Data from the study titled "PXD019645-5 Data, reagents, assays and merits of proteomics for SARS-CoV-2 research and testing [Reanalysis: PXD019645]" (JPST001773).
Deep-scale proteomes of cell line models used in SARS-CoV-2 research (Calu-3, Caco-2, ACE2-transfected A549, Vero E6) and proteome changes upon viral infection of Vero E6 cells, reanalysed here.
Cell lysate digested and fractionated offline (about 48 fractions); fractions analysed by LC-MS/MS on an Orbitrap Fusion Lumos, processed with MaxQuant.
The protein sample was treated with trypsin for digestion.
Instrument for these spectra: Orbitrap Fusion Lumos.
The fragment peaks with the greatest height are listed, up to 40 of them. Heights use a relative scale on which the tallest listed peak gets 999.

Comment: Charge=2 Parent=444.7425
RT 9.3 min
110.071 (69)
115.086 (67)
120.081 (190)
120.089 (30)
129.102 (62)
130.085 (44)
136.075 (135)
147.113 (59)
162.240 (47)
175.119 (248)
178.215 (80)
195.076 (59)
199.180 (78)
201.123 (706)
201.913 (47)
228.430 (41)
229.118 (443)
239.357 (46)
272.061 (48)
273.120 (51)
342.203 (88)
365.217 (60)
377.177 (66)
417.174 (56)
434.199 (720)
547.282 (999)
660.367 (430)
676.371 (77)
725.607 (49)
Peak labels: 175.12 -> y1 +R; 377.18 -> y3 +SD; 434.20 -> y4 +G; 547.28 -> y5 +L; 660.37 -> y6 +I; 229.12 -> b2 +DL; 342.20 -> b3 +I; 273.12 -> y2-NH3; 417.17 -> y4-NH3; 201.12 -> a2
Peptide candidates:
1. DLILGSDR (near certain)
Mods: none | Calculated monoisotopic mass: 887.4712 Da | Mass error: -0.9 ppm | Explained intensity: 75% | Backbone bonds with an ion: 5 of 7 | Residues whose order the peaks leave open: D1-L2, S6-D7